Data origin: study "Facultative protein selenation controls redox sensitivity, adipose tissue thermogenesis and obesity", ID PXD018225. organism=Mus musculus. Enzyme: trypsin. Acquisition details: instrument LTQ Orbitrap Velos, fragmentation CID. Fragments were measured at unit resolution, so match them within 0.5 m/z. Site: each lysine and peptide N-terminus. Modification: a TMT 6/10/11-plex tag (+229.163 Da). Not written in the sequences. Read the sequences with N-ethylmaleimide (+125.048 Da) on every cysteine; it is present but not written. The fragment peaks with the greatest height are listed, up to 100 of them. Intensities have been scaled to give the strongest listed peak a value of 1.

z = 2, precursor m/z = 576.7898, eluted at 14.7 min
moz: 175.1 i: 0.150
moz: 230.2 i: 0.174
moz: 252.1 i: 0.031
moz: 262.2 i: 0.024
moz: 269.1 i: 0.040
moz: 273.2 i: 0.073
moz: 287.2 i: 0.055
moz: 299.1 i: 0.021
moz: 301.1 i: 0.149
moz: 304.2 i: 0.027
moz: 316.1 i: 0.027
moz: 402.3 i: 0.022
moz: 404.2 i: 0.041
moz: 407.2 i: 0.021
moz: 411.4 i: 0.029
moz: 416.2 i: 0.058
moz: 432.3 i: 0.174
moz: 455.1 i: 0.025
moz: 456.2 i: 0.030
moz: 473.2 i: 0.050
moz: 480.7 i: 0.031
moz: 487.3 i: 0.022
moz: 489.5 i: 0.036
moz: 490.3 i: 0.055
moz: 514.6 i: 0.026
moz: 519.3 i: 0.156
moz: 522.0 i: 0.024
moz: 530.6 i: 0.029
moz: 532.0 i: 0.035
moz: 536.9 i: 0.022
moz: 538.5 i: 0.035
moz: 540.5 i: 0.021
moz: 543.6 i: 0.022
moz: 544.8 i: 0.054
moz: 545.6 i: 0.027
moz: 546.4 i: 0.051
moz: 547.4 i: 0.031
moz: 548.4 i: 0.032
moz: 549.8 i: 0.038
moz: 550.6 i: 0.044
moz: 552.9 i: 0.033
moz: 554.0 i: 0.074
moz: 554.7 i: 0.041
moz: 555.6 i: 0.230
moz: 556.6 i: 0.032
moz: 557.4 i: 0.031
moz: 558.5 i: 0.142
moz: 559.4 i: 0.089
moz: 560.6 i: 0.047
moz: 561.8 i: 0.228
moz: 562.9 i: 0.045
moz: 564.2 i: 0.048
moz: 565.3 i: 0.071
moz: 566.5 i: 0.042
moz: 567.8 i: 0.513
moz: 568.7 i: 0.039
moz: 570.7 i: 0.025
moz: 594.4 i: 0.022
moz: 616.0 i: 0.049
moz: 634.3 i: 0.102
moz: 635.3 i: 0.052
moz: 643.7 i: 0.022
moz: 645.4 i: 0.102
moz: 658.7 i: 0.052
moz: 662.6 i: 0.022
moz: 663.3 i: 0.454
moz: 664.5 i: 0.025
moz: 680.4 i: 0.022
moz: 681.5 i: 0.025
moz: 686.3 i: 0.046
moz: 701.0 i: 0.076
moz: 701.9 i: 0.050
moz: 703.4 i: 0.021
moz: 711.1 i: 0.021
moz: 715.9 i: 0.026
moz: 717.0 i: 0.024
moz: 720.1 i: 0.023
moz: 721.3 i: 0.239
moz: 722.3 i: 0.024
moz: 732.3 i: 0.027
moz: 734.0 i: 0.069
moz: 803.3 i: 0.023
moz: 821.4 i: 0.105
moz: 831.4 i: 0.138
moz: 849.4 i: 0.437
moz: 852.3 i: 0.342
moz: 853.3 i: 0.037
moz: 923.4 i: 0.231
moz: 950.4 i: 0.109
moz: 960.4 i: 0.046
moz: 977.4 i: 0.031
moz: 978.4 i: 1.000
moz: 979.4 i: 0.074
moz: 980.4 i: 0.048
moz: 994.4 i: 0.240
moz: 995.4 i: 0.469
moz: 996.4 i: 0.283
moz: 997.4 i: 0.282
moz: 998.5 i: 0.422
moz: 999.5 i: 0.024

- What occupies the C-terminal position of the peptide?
  R = arginine.

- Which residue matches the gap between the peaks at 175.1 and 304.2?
  That is a gap of 129.1, so it matches glutamate (E) (residue mass 129.0).

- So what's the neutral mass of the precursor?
  That works out to 1151.565 Da: (m/z − 1.00728) × 2.

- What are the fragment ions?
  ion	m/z
y1 +R	175.1
y2 +E	304.2
y3 +W	490.3
y5 +GS	634.3
y6 +S	721.3
y7 +M	852.3
b1 +A	301.1
b2 +M	432.3
b3 +S	519.3
b5 +GS	663.3
b6 +W	849.4
b7 +E	978.4
y2-NH3	287.2
y3-NH3	473.2
y6-H2O	703.4
b6-H2O	831.4
b7-H2O	960.4
a1	273.2
a2	404.2
prec-H2O++	567.8
b5 isotope	664.5
y6 isotope	722.3
y7 isotope	853.3
b7 isotope	979.4

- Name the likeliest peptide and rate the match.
  AMSGSWER (secure, 99%)

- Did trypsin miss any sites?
  No missed cleavages.

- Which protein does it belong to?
  Reticulophagy regulator 3 (Retreg3, Q9CQV4), residues 24 to 31.

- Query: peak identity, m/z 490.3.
  For m/z 490.3, the assignment is y3: the last 3 residues (WER), charge 1+.